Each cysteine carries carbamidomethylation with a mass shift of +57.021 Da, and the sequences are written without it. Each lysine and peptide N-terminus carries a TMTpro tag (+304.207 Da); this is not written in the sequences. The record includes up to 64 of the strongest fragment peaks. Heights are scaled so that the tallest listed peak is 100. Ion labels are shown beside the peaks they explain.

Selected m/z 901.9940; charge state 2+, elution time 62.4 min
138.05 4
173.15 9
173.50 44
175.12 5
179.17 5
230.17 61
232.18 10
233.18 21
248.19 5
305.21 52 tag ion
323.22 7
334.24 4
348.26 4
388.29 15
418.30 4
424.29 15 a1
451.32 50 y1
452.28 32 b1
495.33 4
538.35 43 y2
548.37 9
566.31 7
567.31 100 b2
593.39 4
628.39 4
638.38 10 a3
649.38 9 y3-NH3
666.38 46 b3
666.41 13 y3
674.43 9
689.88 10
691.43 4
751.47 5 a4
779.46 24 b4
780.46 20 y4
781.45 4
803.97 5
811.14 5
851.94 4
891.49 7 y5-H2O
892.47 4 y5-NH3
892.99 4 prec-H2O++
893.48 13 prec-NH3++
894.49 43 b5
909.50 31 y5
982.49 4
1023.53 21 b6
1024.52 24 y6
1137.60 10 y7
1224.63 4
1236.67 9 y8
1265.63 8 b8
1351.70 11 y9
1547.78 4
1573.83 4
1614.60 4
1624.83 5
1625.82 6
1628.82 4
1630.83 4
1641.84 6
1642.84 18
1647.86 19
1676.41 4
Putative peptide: FDVLDENQSK
Reliability: secure, 99%
Not ruled out: nothing close
PTMs: only the fixed ones
Formula: C67[13C]14H129N15[15N]4O26
Calculated mass: 1801.9707 Da
Backbone bonds with an ion: 9 of 9
Neutral mass: 1801.973 Da
Order not shown by the fragments: none

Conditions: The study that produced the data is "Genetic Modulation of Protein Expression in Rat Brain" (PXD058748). The sample under study is from Rattus norvegicus. Enzyme used for proteolysis: trypsin. Instrument: Orbitrap Fusion; fragmentation: HCD.